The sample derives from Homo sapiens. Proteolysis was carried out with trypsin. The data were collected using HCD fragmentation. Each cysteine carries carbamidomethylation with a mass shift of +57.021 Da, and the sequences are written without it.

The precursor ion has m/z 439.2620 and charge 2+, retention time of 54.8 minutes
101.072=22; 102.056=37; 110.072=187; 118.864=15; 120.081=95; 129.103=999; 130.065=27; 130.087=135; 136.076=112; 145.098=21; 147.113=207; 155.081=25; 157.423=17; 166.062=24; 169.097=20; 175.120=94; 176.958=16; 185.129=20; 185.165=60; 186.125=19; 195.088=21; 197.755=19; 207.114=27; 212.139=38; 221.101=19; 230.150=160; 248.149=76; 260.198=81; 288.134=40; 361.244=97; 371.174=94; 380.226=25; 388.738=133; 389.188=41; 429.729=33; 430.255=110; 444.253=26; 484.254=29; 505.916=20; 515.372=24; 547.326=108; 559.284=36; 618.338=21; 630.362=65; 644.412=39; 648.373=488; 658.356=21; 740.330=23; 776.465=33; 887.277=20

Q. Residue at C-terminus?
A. That is lysine (K).

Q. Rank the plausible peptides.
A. TKTWTLK
Posterior probability: 99%

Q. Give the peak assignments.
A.
- 129.103: y1-H2O
- 648.373: y5
- 147.113: y1
- 230.150: b2
- 130.087: y1-NH3
- 388.738: y6 2+
- 430.255: precursor-H2O 2+
- 547.326: y4
- 361.244: y3
- 260.198: y2
- 630.362: y5-H2O
- 288.134: TW internal
- 212.139: b2-H2O
- 776.465: y6
- 380.226: y6-NH3 2+

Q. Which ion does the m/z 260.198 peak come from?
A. The peak at m/z 260.198 is assigned to y2, which represents the last 2 residues (LK), charge 1+.

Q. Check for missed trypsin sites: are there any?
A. The missed-cleavage count is 1, with no cut after K2.